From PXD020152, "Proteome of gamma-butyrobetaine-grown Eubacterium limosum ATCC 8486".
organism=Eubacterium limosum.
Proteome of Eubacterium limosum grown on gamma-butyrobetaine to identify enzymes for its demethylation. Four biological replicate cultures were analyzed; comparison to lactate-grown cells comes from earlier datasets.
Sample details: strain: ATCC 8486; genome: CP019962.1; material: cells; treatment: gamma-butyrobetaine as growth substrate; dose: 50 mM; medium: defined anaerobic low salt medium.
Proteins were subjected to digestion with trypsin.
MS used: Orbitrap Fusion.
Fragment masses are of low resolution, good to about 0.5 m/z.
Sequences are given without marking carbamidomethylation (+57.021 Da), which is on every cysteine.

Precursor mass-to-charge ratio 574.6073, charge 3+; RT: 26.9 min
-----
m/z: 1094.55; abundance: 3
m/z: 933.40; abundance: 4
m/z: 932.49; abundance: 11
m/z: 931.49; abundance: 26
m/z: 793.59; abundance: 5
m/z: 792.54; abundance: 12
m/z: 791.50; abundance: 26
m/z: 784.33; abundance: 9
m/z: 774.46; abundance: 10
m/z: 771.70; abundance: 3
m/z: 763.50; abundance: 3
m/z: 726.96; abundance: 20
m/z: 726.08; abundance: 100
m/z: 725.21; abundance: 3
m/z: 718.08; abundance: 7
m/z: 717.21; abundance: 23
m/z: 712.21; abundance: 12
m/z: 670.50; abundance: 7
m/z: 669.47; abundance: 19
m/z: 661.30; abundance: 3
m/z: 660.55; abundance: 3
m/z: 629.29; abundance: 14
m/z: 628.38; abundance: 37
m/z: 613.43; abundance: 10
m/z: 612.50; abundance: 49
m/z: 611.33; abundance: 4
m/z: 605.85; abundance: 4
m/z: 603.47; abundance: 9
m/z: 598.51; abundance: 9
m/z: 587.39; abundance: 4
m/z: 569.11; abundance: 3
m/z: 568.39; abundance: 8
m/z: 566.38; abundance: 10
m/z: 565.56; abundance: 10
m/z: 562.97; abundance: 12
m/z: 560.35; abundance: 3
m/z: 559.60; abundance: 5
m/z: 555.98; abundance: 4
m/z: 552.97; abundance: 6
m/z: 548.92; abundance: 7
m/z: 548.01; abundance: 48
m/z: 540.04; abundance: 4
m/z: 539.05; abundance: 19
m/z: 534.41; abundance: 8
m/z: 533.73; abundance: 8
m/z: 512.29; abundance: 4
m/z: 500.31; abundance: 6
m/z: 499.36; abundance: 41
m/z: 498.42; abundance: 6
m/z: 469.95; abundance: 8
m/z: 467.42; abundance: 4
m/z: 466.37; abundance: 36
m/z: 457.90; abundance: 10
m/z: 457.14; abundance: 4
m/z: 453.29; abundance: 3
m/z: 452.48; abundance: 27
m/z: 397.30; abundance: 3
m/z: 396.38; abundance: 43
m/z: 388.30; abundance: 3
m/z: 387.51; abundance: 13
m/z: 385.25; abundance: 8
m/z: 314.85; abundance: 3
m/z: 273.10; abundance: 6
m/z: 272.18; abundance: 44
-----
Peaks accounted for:
y2+: 272.18
y4+: 499.36
y5+: 628.38
y5++: 314.85
y6+: 791.50
y6++: 396.38
y7++: 469.95
y8++: 498.42
y11++: 605.85
b5+: 512.29
b9+: 784.33
b10+: 931.49
b10++: 466.37
b11+: 1094.55
b11++: 548.01
b12++: 612.50
b13++: 669.47
b14++: 726.08
y5-NH3+: 611.33
b11-H2O++: 539.05
b12-H2O++: 603.47
y3+ or a4+: 385.25
b15++ or y6-NH3+: 774.46
y4+ isotope: 500.31
y5+ isotope: 629.29
y6+ isotope: 792.54
b10+ isotope: 932.49
First choice: GMSHVTGGGFYENIPR (99%)
Cleavages seen: 8 of 15; Observed mass: 1720.800 Da